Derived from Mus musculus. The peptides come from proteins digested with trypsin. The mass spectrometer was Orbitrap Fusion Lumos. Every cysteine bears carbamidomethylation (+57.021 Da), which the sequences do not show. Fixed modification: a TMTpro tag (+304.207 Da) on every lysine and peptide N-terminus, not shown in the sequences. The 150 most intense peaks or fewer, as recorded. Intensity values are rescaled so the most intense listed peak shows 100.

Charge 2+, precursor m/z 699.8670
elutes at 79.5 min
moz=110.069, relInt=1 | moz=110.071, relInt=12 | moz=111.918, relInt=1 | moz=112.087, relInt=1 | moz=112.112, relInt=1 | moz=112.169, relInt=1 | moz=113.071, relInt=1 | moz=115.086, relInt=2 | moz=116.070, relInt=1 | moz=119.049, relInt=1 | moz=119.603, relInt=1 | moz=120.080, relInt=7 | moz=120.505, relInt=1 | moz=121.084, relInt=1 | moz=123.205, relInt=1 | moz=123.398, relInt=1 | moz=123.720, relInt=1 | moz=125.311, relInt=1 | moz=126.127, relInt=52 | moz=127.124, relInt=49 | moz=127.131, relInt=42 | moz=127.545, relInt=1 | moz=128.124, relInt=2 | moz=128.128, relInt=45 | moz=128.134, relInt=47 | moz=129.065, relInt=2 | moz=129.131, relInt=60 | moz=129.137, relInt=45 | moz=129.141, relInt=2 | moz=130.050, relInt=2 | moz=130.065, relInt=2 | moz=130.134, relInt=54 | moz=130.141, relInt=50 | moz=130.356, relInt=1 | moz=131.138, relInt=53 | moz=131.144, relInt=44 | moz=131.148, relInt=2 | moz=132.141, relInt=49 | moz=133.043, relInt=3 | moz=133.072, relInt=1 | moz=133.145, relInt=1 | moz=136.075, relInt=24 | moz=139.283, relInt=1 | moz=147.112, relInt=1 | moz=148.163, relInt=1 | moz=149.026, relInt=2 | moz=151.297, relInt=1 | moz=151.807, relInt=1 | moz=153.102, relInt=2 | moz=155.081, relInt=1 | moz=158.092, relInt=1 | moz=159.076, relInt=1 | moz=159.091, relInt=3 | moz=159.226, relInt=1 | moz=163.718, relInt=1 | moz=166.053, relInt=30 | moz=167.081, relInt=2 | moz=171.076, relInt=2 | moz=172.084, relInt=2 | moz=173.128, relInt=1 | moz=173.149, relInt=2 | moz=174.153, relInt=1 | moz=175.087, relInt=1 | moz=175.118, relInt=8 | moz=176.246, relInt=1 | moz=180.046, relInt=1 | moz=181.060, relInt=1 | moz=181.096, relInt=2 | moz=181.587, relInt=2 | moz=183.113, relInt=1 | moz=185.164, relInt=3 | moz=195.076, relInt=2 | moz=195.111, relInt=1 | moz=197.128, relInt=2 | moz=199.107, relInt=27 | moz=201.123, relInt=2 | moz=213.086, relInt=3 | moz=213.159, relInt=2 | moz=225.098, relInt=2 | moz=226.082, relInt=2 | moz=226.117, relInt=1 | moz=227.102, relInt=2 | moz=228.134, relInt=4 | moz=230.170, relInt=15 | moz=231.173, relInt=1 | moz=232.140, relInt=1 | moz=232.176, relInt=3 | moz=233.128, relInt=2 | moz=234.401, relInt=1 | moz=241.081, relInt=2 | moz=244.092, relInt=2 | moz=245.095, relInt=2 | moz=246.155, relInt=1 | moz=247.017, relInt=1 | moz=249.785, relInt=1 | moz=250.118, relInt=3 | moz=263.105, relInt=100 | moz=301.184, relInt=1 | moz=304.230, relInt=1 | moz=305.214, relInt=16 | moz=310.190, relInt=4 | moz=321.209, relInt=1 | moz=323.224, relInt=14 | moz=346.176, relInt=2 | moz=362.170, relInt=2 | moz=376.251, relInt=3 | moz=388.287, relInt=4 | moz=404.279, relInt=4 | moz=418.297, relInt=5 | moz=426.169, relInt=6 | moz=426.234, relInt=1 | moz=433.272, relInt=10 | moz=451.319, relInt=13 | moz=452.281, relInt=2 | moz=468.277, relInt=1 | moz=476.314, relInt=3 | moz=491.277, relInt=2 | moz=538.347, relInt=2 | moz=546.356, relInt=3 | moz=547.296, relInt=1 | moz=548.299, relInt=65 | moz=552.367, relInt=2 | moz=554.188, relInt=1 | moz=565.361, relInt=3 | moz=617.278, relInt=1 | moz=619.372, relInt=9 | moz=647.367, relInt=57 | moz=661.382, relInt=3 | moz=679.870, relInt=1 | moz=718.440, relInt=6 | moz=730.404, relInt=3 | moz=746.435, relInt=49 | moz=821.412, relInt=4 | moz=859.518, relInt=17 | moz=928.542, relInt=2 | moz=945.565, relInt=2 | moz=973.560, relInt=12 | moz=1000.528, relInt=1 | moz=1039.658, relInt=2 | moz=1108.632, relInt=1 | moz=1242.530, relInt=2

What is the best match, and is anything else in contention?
{"QDVVLNYPM(+15.99)": 0.99}

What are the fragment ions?
reporter ion 126.13; reporter ion 127.12; reporter ion 127.13; reporter ion 128.12; reporter ion 128.13; reporter ion 128.13; reporter ion 129.13; reporter ion 129.14; reporter ion 129.14; reporter ion 130.13; reporter ion 130.14; reporter ion 131.14; reporter ion 131.14; reporter ion 131.15; reporter ion 132.14; reporter ion 133.15; immonium Y 136.08; y1 166.05; int VL-CO 185.16; y2-CH4SO 199.11; int VL 213.16; int LN 228.13; y2-H2O 245.10; y2 263.11; tag ion 305.21; y3-CH4SO 362.17; y3 426.17; b1 433.27; b2 548.30; a3 619.37; b3 647.37; a4 718.44; b4 746.44; b5 859.52; a6 945.57; b6 973.56

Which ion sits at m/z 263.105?
m/z 263.105 represents y2, namely the last 2 residues (PM), charge 1+.

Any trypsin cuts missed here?
Count: 0.